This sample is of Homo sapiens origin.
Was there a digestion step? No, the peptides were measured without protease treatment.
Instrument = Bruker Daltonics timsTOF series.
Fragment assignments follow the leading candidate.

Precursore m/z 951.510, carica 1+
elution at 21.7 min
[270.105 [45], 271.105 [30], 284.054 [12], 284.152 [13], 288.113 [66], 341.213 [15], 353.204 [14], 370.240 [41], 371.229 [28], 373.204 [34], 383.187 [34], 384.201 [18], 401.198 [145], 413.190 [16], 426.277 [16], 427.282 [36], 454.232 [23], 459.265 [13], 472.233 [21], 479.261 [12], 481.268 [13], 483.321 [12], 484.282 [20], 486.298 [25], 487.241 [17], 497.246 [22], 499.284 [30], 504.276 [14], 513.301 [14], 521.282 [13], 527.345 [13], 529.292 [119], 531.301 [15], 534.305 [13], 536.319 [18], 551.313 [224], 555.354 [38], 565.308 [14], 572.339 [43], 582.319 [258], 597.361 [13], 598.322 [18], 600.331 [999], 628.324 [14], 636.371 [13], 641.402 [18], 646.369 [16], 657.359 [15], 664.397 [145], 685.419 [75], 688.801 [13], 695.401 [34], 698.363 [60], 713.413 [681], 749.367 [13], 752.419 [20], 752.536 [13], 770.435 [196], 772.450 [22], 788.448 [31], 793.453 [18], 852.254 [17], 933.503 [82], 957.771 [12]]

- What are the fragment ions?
  551.313 = y5, 664.397 = y6, 288.113 = b3, 401.198 = b4, 529.292 = b5, 600.331 = b6, 713.413 = b7, 770.435 = b8, 383.187 = b4-H2O, 582.319 = b6-H2O, 695.401 = b7-H2O, 752.419 = b8-H2O, 373.204 = a4, 572.339 = a6, 685.419 = a7, 933.503 = prec-H2O, 370.240 = internal KALG, 371.229 = internal ELK

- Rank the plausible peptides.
  ASELKALGY 0.99

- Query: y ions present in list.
  y5 and y6.